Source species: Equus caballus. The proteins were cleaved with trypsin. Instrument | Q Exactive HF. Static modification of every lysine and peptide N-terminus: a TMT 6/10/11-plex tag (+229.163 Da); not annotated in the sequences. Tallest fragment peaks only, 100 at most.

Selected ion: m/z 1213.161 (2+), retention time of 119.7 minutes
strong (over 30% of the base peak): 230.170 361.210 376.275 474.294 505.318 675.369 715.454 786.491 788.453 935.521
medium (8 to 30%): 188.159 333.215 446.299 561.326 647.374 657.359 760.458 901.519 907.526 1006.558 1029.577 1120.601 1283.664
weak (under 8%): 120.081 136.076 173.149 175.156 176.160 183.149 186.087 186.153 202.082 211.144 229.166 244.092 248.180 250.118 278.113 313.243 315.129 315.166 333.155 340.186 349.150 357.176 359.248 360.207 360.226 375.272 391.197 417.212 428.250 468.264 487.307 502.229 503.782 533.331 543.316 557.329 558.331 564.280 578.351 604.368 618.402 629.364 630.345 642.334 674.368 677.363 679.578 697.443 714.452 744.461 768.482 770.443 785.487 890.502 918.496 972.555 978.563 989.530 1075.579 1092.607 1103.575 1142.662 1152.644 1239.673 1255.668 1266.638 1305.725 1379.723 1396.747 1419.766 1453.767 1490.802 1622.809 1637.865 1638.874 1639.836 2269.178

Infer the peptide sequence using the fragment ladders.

The neutral mass is 2424.307 Da for the 2+ precursor at m/z 1213.161.

y ladder from the C-terminus, baseline water + proton = 19.018:
y1 376.275: +357.257 = K(+229.16)
y2 505.318: +129.043 = E
y3 618.402: +113.084 = L/I
y4 715.454: +97.052 = P
y5 786.491: +71.037 = A
y6 901.519: +115.028 = D
y7 972.555: +71.036 = A
y8 1029.577: +57.022 = G
y9 1142.662: +113.085 = L/I
y10 1305.725: +163.063 = Y
y11 1419.766: +114.041 = N
y12 1490.802: +71.036 = A
y13 1637.865: +147.063 = F
Last y ion to MH+: 787.45 = unidentified residues

The b series is read from the N-terminus and starts from a proton (1.007):
b1 361.210: +360.203 = M with the terminal +229.16
b2 474.294: +113.084 = L/I
b3 561.326: +87.032 = S
b4 675.369: +114.043 = N
b5 788.453: +113.084 = L/I
b6 935.521: +147.068 = F
b7 1006.558: +71.037 = A
b8 1120.601: +114.043 = N
b9 1283.664: +163.063 = Y
b10 1396.747: +113.083 = L/I
b11 1453.767: +57.020 = G
b 1639.836: +186.069 = perhaps W, or A + D, or E + G (order unknown)

For the matched peptide, MLSNLFANYLGADAPIEK, the calculated mass is 2424.313 Da. Telling L from I takes more than these masses.

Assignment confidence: confident, 99%
Explained peaks:
120.08: F immonium
136.08: Y immonium
183.15: internal PI-CO
186.09: internal AN
202.08: internal SN
211.14: internal PI
230.17: cleaved tag
244.09: internal GAD
250.12: internal NY-CO
278.11: internal NY
315.13: internal GADA
315.17: internal LSN
333.16: internal FAN
333.22: a1
340.19: internal PIE
349.15: internal ANY
357.18: internal LGAD
359.25: y1-NH3
361.21: b1
376.28: y1
391.20: internal NYL
428.25: internal LSNL
446.30: a2
474.29: b2
487.31: y2-H2O
505.32: y2
533.33: a3
543.32: b3-H2O
561.33: b3
618.40: y3
647.37: a4
657.36: b4-H2O
675.37: b4
697.44: y4-H2O
715.45: y4
760.46: a5
768.48: y5-H2O
770.44: b5-H2O
786.49: y5
788.45: b5
901.52: y6
907.53: a6
918.50: b6-NH3
935.52: b6
972.56: y7
978.56: a7
989.53: b7-NH3
1006.56: b7
1029.58: y8
1092.61: a8
1103.58: b8-NH3
1120.60: b8
1142.66: y9
1255.67: a9
1266.64: b9-NH3
1283.66: b9
1305.73: y10
1379.72: b10-NH3
1396.75: b10
1419.77: y11
1453.77: b11
1490.80: y12
1622.81: b13-NH3
1637.87: y13
1638.87: y13 isotope
1639.84: b13